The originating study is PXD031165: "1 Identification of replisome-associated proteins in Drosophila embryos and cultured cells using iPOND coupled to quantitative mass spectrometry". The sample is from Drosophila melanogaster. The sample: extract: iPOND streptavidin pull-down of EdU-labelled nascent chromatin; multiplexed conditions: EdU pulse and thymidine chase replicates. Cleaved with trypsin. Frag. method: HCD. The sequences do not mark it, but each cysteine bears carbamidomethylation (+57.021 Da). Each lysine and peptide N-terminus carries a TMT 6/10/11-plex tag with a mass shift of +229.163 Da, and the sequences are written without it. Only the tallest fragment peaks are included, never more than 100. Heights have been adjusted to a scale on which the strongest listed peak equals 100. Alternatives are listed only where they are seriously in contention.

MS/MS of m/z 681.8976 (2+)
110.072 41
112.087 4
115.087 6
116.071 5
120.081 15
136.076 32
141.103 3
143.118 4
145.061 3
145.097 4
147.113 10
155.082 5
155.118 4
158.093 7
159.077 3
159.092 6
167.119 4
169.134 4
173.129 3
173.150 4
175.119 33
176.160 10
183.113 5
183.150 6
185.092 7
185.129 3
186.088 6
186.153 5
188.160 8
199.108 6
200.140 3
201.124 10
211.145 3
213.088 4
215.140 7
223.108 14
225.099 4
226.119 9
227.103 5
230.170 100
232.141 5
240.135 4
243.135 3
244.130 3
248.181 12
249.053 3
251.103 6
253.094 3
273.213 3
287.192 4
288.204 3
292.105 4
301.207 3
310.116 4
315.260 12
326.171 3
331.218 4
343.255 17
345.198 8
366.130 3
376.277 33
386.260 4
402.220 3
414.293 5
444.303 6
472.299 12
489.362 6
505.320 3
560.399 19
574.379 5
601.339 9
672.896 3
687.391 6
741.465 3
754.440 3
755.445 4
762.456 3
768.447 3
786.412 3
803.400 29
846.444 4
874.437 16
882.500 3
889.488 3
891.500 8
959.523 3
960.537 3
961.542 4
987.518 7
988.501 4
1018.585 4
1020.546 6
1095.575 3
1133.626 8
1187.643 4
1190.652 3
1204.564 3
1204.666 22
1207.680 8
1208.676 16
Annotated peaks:
| m/z | ion |
|---|---|
| 376.277 | y1 +K |
| 489.362 | y2 +L |
| 560.399 | y3 +A |
| 762.456 | y5 +SD |
| 891.500 | y6 +E |
| 1020.546 | y7 +E |
| 343.255 | b1 +L |
| 472.299 | b2 +E |
| 601.339 | b3 +E |
| 803.400 | b5 +SD |
| 874.437 | b6 +A |
| 987.518 | b7 +L |
| 315.260 | a1 |
| 444.303 | a2 |
| 846.444 | a6 |
| 959.523 | a7 |
| 672.896 | precursor-H2O++ |
| 230.170 | intact tag |
Sequences that fit:
  LEESDALK [near certain]
Modifications: only the fixed ones | Molecular formula: C54[13C]8H105N11[15N]2O20 | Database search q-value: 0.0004 | Precursor neutral mass: 1361.781 Da | Order taken from the database: S4-D5